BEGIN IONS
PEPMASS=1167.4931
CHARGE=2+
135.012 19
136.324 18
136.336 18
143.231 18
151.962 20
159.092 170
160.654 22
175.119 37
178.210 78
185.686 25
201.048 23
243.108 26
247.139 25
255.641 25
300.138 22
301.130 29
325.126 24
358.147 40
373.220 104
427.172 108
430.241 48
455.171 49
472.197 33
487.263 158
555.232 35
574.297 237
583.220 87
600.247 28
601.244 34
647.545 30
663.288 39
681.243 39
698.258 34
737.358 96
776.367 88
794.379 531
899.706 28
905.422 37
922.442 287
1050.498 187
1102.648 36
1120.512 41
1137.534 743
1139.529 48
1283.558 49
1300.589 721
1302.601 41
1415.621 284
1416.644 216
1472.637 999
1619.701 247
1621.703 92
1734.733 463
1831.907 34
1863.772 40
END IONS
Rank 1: GGWGNQDFGN(deam)YSQQGYSGGPTR
Certainty: 99%
Calculated mass: 2332.9734 Da
Precursor error: -0.7 ppm
Explained intensity: 83%
Backbone bonds with an ion: 18 of 21
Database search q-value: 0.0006
Protein: Heterogeneous nuclear ribonucleoprotein A1-like (LOC113505895, A0A7E5WW95)
Protein positions: 256-277
Observed mass: 2332.972 Da
Order not shown by the fragments: G1-W3, P20-T21
Annotated peaks: 159.092 is imm W; 175.119 is y1; 243.108 is int(NQ); 301.130 is b3; 358.147 is b4; 373.220 is y3; 430.241 is y4; 455.171 is b5-NH3; 472.197 is b5; 487.263 is y5; 574.297 is y6; 583.220 is b6-NH3; 600.247 is b6; 698.258 is b7-NH3; 737.358 is y7; 776.367 is y8-H2O; 794.379 is y8; 905.422 is y9-NH3; 922.442 is y9; 1050.498 is y10; 1120.512 is y11-NH3; 1137.534 is y11; 1283.558 is y12-NH3; 1300.589 is y12; 1415.621 is y13; 1472.637 is y14; 1619.701 is y15; 1734.733 is y16

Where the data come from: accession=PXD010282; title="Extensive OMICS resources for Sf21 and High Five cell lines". The study covers Spodoptera frugiperda and Trichoplusia ni. Sample conditions: strain: High Five; material: cells; extract: tryptic peptides, high pH reversed-phase prefractionated; method: MaxQuant Andromeda peak list, HCD FTMS. Peptides were produced with trypsin as the protease. Fragment peaks have been charge-reduced to 1+ wherever their charge could be determined.